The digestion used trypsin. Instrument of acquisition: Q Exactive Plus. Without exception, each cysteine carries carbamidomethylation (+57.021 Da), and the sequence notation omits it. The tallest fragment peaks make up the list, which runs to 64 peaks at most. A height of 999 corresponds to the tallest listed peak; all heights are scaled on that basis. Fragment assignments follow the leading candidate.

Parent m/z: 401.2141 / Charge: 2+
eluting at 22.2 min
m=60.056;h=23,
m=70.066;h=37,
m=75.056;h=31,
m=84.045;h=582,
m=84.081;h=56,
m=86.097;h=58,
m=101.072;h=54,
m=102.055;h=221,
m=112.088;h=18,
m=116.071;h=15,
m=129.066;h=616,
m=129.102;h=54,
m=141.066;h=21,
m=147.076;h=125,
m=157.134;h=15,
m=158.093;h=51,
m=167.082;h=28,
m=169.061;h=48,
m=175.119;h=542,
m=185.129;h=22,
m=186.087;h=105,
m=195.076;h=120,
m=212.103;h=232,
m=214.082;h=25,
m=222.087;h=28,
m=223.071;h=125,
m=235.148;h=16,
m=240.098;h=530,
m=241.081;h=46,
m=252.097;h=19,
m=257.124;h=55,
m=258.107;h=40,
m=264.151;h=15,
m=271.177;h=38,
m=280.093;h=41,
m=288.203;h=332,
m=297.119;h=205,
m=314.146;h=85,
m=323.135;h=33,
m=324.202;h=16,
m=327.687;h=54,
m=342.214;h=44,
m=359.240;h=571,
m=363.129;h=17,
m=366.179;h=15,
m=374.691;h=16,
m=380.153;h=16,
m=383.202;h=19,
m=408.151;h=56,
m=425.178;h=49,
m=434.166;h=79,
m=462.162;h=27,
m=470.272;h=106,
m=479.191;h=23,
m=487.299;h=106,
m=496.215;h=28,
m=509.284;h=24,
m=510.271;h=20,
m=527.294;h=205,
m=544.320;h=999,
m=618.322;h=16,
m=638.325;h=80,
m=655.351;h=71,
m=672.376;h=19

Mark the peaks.
- 175.119: y1 +R
- 288.203: y2 +L
- 359.240: y3 +A
- 487.299: y4 +Q
- 544.320: y5 +G
- 672.376: y6 +Q
- 258.107: b2 +EQ
- 158.093: y1-NH3
- 271.177: y2-NH3
- 342.214: y3-NH3
- 470.272: y4-NH3
- 527.294: y5-NH3
- 264.151: y5-NH3(2+)
- 655.351: y6-NH3
- 240.098: b2-H2O
- 241.081: b2-NH3
- 297.119: b3-H2O
- 425.178: b4-H2O
- 496.215: b5-H2O
- 102.055: a1
- 157.134: int(AL-CO)
- 185.129: int(AL)
- 186.087: int(QG)
- 257.124: int(GQA)
- 314.146: int(QGQ)
- 84.045: immonium E-H2O
- 86.097: immonium L/I
- 101.072: immonium Q
- 112.088: immonium R-NH3

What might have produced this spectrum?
{"EQGQALR": "firm"}

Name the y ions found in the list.
y1, y2, y3, y4, y5 and y6.

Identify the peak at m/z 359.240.
m/z: 359.240 | Ion: y3 | Description: the last 3 residues (ALR), charge 1+

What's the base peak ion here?
m/z 544.320 is y5: the last 5 residues (GQALR), charge 1+.